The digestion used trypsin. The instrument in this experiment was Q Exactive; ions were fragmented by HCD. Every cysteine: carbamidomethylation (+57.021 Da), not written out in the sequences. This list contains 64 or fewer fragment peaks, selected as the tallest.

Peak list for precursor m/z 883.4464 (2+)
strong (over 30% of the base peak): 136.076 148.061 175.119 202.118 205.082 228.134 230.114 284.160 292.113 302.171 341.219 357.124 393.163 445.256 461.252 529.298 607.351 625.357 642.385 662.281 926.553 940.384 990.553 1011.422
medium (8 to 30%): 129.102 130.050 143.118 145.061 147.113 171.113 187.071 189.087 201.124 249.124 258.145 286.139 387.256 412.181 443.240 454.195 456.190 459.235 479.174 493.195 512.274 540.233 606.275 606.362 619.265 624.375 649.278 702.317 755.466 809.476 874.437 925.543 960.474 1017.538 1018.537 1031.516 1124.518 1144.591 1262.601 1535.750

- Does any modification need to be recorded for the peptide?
  None.

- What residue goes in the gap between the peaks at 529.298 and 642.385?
  A gap of 113.087 fits leucine or isoleucine (L/I), residue mass 113.084.

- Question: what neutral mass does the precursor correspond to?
  (m/z − 1.00728) × 2 = 1764.878 Da.

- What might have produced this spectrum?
  * STLLNLLAGLDDFTSGE: 99%

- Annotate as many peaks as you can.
    130.050 y(1)-H2O
  143.118 internal GL-CO
  145.061 internal SG
  148.061 y(1)
  171.113 internal GL
  187.071 y(2)-H2O
  189.087 b(2)
  205.082 y(2)
  228.134 internal LN
  249.124 internal FT
  284.160 b(3)-H2O
  286.139 internal GLD
  292.113 y(3)
  302.171 b(3)
  341.219 internal LLN
  393.163 y(4)
  479.174 internal DDFT
  512.274 b(5)-NH3
  529.298 b(5)
  540.233 y(5)
  624.375 b(6)-H2O
  625.357 b(6)-NH3
  642.385 b(6)
  755.466 b(7)
  809.476 b(8)-NH3
  874.437 precursor-H2O++
  940.384 y(9)
  1011.422 y(10)
  1124.518 y(11)

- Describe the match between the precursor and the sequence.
  Computed m/z 883.4464, giving 0.0 ppm error.

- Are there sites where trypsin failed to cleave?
  No, none.

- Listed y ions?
  y1, y2, y3, y4, y5, y9, y10 and y11.